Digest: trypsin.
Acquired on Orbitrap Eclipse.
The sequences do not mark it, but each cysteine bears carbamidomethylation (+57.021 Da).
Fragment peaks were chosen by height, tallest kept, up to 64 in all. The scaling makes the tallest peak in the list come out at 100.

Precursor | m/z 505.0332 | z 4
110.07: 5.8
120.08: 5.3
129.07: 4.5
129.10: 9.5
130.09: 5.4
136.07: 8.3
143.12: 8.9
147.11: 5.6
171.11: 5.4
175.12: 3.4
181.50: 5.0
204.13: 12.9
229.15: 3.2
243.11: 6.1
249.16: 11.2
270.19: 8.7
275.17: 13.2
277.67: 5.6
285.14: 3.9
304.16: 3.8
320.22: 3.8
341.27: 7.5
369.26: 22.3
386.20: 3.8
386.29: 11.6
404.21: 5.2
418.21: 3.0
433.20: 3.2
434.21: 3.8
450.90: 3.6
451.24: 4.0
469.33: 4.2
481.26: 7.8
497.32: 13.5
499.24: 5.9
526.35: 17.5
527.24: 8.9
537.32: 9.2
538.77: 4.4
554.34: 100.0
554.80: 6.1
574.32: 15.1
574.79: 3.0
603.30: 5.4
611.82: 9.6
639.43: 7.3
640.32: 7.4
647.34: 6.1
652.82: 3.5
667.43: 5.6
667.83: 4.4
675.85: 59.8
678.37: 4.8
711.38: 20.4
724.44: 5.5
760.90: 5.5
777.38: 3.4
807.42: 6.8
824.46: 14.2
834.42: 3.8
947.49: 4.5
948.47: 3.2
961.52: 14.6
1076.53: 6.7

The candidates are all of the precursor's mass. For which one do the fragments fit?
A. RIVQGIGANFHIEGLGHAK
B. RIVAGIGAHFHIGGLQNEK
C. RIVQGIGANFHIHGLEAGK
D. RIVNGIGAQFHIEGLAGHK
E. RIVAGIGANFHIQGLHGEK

C
The matched b and y ions number 19 for A, 10 for B, 23 for C, 8 for D and 10 for E.

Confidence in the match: almost certain, 99%
Peak annotations: immonium H at 110.07, immonium F at 120.08, internal GA at 129.07, y(1)-18 at 129.10, y(1)-17 at 130.09, internal GI-28 at 143.12, y(1) at 147.11, internal GI at 171.11, y(2) at 204.13, internal GAN at 243.11, b(4)(2+) at 249.16, b(2) at 270.19, y(3) at 275.17, b(5)(2+) at 277.67, internal FH at 285.14, a(3) at 341.27, b(3) at 369.26, y(4)-18 at 386.20, y(4) at 404.21, y(13)(3+) at 450.90, y(13)(3+) M+1 at 451.24, a(4) at 469.33, y(9)(2+) at 481.26, b(4) at 497.32, a(5) at 526.35, b(5)-17 at 537.32, b(5) at 554.34, y(10)(2+) at 554.80, y(6) at 574.32, y(11)-17(2+) at 603.30, y(11)(2+) at 611.82, a(6) at 639.43, y(12)(2+) at 647.34, b(6) at 667.43, y(13)(2+) at 675.85, y(7) at 711.38, b(7) at 724.44, y(15)(2+) at 760.90, y(8) at 824.46, y(9) at 961.52